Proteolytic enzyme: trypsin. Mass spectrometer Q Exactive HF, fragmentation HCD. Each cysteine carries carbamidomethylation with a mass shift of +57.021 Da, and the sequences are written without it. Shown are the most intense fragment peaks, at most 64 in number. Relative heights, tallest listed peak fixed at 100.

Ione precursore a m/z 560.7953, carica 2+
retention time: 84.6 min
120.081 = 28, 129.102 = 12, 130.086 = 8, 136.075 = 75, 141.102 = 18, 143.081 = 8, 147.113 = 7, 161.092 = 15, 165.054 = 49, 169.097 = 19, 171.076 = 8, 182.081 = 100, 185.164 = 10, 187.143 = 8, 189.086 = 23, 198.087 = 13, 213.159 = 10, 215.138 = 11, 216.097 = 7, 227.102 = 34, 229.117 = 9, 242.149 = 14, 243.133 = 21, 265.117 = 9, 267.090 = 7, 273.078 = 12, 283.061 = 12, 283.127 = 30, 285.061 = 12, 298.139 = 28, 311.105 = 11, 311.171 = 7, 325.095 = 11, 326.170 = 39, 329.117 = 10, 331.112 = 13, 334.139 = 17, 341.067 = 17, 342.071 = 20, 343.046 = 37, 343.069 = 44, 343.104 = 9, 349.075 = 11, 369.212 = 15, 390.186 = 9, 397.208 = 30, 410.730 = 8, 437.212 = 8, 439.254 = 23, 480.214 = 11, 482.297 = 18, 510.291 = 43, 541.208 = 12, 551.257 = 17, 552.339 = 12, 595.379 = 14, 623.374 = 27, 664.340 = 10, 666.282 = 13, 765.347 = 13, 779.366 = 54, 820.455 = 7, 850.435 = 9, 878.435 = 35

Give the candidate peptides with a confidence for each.
APEVLLQSTY
Confidence in the match: 0.99

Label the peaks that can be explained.
182.081 -> y1; 136.075 -> immonium Y; 510.291 -> b5; 326.170 -> PEV internal; 283.127 -> y2; 397.208 -> b4; 298.139 -> b3; 623.374 -> b6; 439.254 -> PEVL internal; 169.097 -> b2; 482.297 -> a5; 141.102 -> a2; 369.212 -> a4; 595.379 -> a6; 552.339 -> PEVLL internal; 265.117 -> y2-H2O; 820.455 -> b8-H2O

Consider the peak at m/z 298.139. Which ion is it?
Peak m/z 298.139 -> b3: the first 3 residues (APE), charge 1+.